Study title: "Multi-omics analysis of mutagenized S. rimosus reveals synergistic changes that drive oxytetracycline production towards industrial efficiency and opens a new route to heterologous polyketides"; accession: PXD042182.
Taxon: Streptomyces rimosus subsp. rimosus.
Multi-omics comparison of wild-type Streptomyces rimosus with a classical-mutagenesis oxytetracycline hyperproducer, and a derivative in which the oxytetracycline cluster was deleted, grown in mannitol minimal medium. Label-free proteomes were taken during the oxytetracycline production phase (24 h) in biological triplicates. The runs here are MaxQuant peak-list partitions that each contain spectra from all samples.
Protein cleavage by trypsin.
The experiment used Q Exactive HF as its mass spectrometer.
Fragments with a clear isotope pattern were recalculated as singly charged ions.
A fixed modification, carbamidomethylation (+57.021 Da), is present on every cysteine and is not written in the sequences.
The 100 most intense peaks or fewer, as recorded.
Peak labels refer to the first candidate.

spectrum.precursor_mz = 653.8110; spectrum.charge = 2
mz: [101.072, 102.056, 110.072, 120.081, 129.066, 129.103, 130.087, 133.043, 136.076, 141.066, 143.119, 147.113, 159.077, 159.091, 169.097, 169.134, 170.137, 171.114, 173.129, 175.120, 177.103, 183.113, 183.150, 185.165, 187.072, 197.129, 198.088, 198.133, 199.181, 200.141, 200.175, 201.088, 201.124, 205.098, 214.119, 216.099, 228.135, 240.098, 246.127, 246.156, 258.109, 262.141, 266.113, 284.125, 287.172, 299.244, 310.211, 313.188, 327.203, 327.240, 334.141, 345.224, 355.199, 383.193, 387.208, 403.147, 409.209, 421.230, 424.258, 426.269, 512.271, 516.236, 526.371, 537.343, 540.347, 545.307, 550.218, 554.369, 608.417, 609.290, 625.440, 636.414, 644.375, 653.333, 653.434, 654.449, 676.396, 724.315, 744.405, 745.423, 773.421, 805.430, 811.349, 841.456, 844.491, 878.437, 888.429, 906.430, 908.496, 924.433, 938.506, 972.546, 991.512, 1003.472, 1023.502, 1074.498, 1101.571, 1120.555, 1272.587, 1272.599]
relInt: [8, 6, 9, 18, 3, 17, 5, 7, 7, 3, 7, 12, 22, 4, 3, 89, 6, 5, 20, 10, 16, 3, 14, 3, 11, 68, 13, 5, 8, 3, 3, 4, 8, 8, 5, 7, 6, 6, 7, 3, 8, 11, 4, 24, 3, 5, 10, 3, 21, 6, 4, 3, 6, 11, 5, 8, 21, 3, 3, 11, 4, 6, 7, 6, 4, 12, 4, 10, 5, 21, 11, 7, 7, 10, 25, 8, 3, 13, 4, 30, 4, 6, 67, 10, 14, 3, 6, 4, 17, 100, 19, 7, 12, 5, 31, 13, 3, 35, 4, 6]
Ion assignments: 147.113 -> y1+ +K, 262.141 -> y2+ +D, 409.209 -> y3+ +F, 609.290 -> y5+ +AE, 724.315 -> y6+ +D, 811.349 -> y7+ +S, 924.433 -> y8+ +I, 1023.502 -> y9+ +V, 1120.555 -> y10+ +P, 187.072 -> b2+ +DA, 284.125 -> b3+ +P, 383.193 -> b4+ +V, 129.103 -> y1-H2O+, 130.087 -> y1-NH3+, 906.430 -> y8-H2O+, 266.113 -> b3-H2O+, 159.077 -> a2+, 355.199 -> a4+, 310.211 -> int. PVI, 403.147 -> int. SDAE, 512.271 -> int. PVISD, 102.056 -> imm E, 120.081 -> imm F
Candidate sequences:
1. DAPVISDAEFDK [99%]
PTMs: none; Theoretical neutral mass: 1305.6089 Da; Error: -1.1 ppm; Protein's organism: Streptomyces rimosus; Measured neutral mass: 1305.607 Da